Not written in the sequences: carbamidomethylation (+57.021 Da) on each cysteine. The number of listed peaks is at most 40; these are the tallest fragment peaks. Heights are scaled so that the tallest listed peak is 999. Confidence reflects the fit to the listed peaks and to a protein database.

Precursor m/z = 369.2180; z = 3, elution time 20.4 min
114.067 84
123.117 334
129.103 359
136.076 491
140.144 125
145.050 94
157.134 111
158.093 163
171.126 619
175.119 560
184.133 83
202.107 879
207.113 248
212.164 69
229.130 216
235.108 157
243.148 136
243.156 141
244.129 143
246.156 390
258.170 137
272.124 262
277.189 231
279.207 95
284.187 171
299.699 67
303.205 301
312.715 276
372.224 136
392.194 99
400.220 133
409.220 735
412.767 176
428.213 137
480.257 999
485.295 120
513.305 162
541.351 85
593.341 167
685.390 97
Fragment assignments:
y1: 175.119
y2: 246.156
y3: 409.220
y4: 480.257
y5: 593.341
b5: 513.305
y1-17: 158.093
y2-17: 229.130
y3-17: 392.194
int. DGV: 272.124
int. KDGV: 400.220
Imm-Y: 136.076
Best candidate: LKDGVLAYAR
Match probability: 98%
Other possibilities: n/a
PTMs: none; Precursor mass error: +2.7 ppm; Explained intensity: 44%; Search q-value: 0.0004

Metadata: Sample species: Homo sapiens. Sample conditions: strain: 5-8F nasopharyngeal carcinoma cell line; material: cell lysate; health: nasopharyngeal carcinoma; extract: anti-EphA2 co-immunoprecipitate, SDS-PAGE in-gel tryptic digest. Digestion was done with trypsin. Instrument: Q Exactive; fragmentation: HCD.